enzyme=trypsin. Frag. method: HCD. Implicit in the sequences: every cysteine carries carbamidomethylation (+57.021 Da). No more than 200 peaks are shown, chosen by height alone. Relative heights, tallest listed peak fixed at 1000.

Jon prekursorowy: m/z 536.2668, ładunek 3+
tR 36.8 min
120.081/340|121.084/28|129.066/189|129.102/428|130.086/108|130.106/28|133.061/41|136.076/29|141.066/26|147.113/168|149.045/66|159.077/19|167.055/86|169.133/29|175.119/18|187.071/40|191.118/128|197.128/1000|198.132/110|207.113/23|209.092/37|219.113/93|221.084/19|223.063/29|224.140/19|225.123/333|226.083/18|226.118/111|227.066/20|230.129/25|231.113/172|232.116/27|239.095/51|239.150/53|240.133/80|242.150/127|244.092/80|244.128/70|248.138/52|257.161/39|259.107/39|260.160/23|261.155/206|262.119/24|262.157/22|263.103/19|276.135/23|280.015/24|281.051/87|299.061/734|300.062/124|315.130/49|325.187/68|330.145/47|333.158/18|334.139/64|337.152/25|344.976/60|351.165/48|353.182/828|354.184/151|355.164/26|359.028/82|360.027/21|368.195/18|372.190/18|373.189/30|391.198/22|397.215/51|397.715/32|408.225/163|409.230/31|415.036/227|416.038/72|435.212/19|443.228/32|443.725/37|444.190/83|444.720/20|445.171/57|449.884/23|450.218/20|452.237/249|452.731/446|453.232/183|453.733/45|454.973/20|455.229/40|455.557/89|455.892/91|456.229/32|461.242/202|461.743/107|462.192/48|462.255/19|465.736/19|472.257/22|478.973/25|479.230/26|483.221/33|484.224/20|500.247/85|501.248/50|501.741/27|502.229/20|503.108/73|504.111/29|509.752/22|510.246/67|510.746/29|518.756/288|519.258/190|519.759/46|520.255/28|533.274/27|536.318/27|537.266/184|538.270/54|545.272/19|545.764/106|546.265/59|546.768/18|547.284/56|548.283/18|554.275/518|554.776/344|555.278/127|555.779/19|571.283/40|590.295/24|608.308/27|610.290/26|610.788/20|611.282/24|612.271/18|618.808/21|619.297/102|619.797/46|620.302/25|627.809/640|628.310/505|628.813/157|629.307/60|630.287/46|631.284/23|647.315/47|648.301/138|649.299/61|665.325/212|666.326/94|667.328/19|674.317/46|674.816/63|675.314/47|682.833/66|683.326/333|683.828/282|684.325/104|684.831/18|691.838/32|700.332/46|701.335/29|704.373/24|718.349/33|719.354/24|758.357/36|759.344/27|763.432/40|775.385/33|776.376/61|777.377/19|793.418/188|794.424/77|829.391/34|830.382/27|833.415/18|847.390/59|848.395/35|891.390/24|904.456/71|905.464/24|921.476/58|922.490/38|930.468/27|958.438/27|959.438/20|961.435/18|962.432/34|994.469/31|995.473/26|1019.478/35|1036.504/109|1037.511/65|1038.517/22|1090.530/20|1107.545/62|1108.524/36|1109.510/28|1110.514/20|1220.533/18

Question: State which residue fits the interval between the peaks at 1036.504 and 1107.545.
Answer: With a residue mass of 71.037, alanine (A) matches the gap of 71.041.

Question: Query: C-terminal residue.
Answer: Lysine, written K.

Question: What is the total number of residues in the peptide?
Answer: A total of 13 residues.

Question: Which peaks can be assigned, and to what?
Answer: 120.081 (immonium F), 121.084 (immonium F 13C), 129.102 (y1-H2O), 130.086 (y1-NH3), 130.106 (y1-H2O 13C), 147.113 (y1), 159.077 (internal AD-CO), 187.071 (internal AD), 191.118 (internal FA-CO), 197.128 (a2), 198.132 (a2 13C), 207.113 (b2-H2O), 219.113 (internal FA), 225.123 (b2), 242.150 (internal IQ), 244.092 (internal DQ), 244.128 (y2-NH3), 248.138 (internal QF-CO), 257.161 (internal QK), 261.155 (y2), 262.119 (internal FN), 262.157 (y2 13C), 276.135 (internal QF), 315.130 (internal ADQ), 325.187 (a3), 334.139 (internal FAD), 353.182 (b3), 354.184 (b3 13C), 372.190 (internal DQK), 391.198 (y3-NH3), 397.215 (y6 2+), 397.715 (y6 2+ 13C), 408.225 (y3), 409.230 (y3 13C), 452.237 (y7-H2O 2+), 452.731 (y7-NH3 2+), 453.232 (y7-NH3 2+ 13C), 453.733 (y7-NH3 2+ 13C2), 461.242 (y7 2+), 461.743 (y7 2+ 13C), 472.257 (a4), 483.221 (b4-NH3), 484.224 (b4-NH3 13C), 500.247 (b4), 501.248 (b4 13C), 509.752 (y8-H2O 2+), 510.246 (y8-NH3 2+), 510.746 (y8-NH3 2+ 13C), 518.756 (y8 2+), 519.258 (y4-H2O), 533.274 (internal KQEF), 545.272 (y9-H2O 2+), 545.764 (y9-NH3 2+), 546.265 (y9-NH3 2+ 13C), 546.768 (y9-NH3 2+ 13C2), 554.275 (y9 2+), 554.776 (y9 2+ 13C), 555.278 (y9 2+ 13C2), 555.779 (y9 2+ 13C3), 571.283 (b5), 618.808 (y10-H2O 2+), 619.297 (y10-NH3 2+), 619.797 (y10-NH3 2+ 13C), 620.302 (y10-NH3 2+ 13C2), 627.809 (y10 2+), 628.310 (y10 2+ 13C), 628.813 (y10 2+ 13C2), 647.315 (y5-H2O), 648.301 (y5-NH3), 649.299 (y5-NH3 13C), 665.325 (y5), 666.326 (y5 13C), 667.328 (y5 13C2), 682.833 (y11-H2O 2+), 683.326 (y11-NH3 2+), 683.828 (y11-NH3 2+ 13C), 684.325 (y11-NH3 2+ 13C2), 684.831 (y11-NH3 2+ 13C3), 691.838 (y11 2+), 793.418 (y6), 794.424 (y6 13C), 904.456 (y7-NH3), 905.464 (y7-NH3 13C), 921.476 (y7), 1019.478 (y8-NH3), 1036.504 (y8), 1037.511 (y8 13C), 1038.517 (y8 13C2), 1107.545 (y9)

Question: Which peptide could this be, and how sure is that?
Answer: (-17.03)-QIQFADQKQEFNK (0.99)

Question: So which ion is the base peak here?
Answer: Peak at m/z 197.128, assigned a2: the first 2 residues (QI), charge 1+, minus CO.

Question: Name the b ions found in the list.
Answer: b2, b3, b4 and b5.